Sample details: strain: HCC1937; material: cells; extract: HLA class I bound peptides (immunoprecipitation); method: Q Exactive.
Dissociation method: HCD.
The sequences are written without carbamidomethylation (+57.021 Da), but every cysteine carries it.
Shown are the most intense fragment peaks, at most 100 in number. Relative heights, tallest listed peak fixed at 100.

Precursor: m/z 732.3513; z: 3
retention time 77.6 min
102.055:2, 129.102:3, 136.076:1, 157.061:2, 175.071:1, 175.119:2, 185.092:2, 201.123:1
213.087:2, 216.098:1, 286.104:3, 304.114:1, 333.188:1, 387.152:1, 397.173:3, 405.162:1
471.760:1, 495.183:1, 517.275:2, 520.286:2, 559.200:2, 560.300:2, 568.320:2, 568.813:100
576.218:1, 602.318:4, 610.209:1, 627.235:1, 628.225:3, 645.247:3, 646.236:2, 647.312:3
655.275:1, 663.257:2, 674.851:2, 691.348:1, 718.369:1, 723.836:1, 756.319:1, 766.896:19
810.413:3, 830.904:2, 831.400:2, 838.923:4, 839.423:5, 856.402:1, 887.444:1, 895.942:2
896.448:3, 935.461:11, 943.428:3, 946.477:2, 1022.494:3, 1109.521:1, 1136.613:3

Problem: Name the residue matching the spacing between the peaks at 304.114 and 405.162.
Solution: Gap 101.048: threonine (T), residue mass 101.048.

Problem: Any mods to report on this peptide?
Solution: Nope.

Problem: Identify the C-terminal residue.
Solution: R = arginine.

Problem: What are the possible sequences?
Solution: SSETNGSPSPDPPPGLRGEGTR, probability 99%

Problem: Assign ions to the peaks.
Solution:
mz,ion
568.813,y11++
766.896,y15++
839.423,y17++ M+1
838.923,y17++
810.413,y16++
286.104,b3-H2O
896.448,y18++ M+1
397.173,internal PSPD
645.247,b7-H2O
1136.613,y11
560.300,y11-NH3++
646.236,b7-NH3
520.286,y10++
895.942,y18++
102.055,imm E
674.851,y13++
175.119,y1
663.257,b7
185.092,internal SP
559.200,b6-NH3
157.061,b2-H2O
213.087,internal PD
405.162,b4
175.071,b2
387.152,b4-H2O
333.188,y3
216.098,internal TN
304.114,b3
718.369,y14++
471.760,y9++

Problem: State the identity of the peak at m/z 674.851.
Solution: For m/z 674.851, the assignment is y13++: the last 13 residues (PDPPPGLRGEGTR), charge 2+.

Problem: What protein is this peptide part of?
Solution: Kelch domain-containing protein 7B (KLHDC7B, Q96G42), residues 67 to 88.

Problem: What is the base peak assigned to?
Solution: mz=568.813; ion=y11++; description=the last 11 residues (PPPGLRGEGTR), charge 2+

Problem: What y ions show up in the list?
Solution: y1, y3, y9, y10, y11, y13, y14, y15, y16, y17 and y18.